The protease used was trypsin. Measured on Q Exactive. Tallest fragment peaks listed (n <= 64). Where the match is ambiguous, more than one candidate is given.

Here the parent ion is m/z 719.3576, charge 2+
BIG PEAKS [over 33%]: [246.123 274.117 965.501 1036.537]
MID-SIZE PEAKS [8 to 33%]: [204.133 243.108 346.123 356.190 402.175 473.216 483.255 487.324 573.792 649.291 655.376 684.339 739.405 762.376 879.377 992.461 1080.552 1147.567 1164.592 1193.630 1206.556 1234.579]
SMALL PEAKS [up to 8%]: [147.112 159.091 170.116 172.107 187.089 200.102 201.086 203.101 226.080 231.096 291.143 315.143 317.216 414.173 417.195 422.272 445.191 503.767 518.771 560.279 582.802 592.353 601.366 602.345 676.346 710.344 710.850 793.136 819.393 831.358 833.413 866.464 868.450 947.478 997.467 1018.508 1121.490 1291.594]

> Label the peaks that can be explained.
147.112 y1; 159.091 imm W; 172.107 int. QA-CO; 200.102 int. QA; 204.133 y2; 246.123 a2; 274.117 b2; 315.143 int. WQ; 317.216 y3; 402.175 b3; 473.216 b4; 483.255 y9^2+; 487.324 y5; 518.771 y10^2+; 573.792 y11-H2O^2+; 582.802 y11^2+; 602.345 y6; 649.291 int. PEHDGL; 710.344 parent-H2O^2+; 710.850 parent-NH3^2+; 739.405 y7; 868.450 y8; 965.501 y9; 1036.537 y10; 1121.490 b10; 1147.567 y11-NH3; 1164.592 y11; 1234.579 b11; 1291.594 b12

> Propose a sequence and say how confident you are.
SWQAPEHDGLLGK
Certainty: high, 99%
Likely co-fragmented peptide: NQIITEAEDFKK, charge 2, m/z 718.37; its peaks: 243.108 b2; 356.190 b3; 422.272 y3; 1080.552 y9; 1193.630 y10